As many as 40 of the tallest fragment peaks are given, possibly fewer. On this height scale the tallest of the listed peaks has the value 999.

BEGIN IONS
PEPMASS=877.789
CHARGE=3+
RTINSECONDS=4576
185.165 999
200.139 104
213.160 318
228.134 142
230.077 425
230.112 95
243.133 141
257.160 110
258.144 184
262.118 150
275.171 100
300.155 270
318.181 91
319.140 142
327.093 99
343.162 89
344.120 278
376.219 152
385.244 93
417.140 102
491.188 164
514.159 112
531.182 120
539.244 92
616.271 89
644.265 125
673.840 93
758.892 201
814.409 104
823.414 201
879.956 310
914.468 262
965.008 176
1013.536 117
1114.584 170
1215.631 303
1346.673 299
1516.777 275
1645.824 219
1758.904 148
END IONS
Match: VINDNFGIIEGLMTTVH(cam)ATTATQK (moderate, 70%)
Observed mass: 2630.345 Da
Fragment matches: y2 275.17; y3 376.22; y8 914.47; y9 1013.54; y10 1114.58; y11 1215.63; y12 1346.67; y12²⁺ 673.84; y14 1516.78; y14²⁺ 758.89; y15 1645.82; y15²⁺ 823.41; y16 1758.90; y16²⁺ 879.96; y18²⁺ 965.01; b2 213.16; y2-H2O 257.16; y2-NH3 258.14; y15-H2O²⁺ 814.41; b5-NH3 539.24; a2 185.17; internal IN-CO 200.14; internal IN 228.13; internal ND 230.08; internal TQ 230.11; internal IE 243.13; internal NF 262.12; internal IEG 300.16; internal FGI 318.18; internal NFG 319.14; internal IND 343.16; internal NDN 344.12; internal NDNF 491.19

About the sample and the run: The material is from Escherichia coli. The protein sample was treated with trypsin for digestion. For these measurements the instrument was Q Exactive and fragmentation was done by HCD.